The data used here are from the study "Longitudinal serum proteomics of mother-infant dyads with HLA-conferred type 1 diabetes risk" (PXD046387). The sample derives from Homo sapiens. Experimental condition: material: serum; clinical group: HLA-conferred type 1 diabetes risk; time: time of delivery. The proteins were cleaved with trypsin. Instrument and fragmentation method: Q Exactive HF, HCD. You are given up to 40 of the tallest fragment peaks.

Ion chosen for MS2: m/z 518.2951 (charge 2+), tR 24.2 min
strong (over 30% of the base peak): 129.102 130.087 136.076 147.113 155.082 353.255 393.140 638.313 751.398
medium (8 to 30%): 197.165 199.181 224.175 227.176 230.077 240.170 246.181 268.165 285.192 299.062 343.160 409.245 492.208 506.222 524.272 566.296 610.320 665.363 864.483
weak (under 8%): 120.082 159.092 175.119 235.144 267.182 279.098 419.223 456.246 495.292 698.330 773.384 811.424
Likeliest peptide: (carb)-KLINDYVK [fairly confident]
Mods: carbamylation on the N-terminus; Elemental formula: C47H78N12O14; Monoisotopic mass: 1034.5760 Da; Explained intensity: 71%; Bond coverage: 7 of 7; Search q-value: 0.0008; Protein match: Alpha-1-antichymotrypsin (SERPINA3, P01011); Residues: 178-185; Species: Homo sapiens; Measured neutral mass: 1034.576 Da; Stretches of unproven order: none
Annotation: 129.102 (y1-H2O), 147.113 (y1), 136.076 (immonium Y), 130.087 (y1-NH3), 638.313 (y5), 751.398 (y6), 393.140 (NDY internal), 864.483 (y7), 246.181 (y2), 409.245 (y3), 343.160 (IND internal), 610.320 (b5-NH3), 199.181 (LI-CO internal), 227.176 (LI internal), 230.077 (ND internal), 268.165 (b2-NH3), 492.208 (NDYV internal), 285.192 (b2), 524.272 (y4), 506.222 (INDY internal), 495.292 (b4-NH3), 267.182 (b2-H2O), 279.098 (DY internal), 456.246 (LIND internal), 773.384 (b6-NH3)